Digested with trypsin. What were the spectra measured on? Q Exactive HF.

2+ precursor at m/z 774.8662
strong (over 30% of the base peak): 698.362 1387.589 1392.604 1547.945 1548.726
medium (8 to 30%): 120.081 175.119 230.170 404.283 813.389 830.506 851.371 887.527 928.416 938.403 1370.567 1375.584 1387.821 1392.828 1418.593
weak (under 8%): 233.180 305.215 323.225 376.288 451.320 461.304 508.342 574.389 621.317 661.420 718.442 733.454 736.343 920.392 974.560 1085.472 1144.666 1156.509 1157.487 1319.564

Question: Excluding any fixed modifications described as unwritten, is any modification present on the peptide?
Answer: Yep: a TMTpro tag on the N-terminus.

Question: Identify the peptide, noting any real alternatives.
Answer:
* [+304.2071]-SNDDDSFAFAR: high

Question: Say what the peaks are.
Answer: 120.081 Imm-F, 175.119 y1, 305.215 cleaved tag, 621.317 b3, 698.362 y6, 736.343 b4, 813.389 y7, 851.371 b5, 920.392 b6-18, 928.416 y8, 938.403 b6, 1085.472 b7, 1156.509 b8, 1157.487 y10, 1548.726 parent
Further peaks fit a co-eluting peptide: [+304.2071]-VGLSGPPGAGK[+304.2071]/2 at m/z 774.47, with 451.320 y1, 461.304 b2, 508.342 y2, 574.389 b3, 661.420 b4, 718.442 b5, 733.454 y5, 830.506 y6, 887.527 y7, 974.560 y8, 1144.666 y10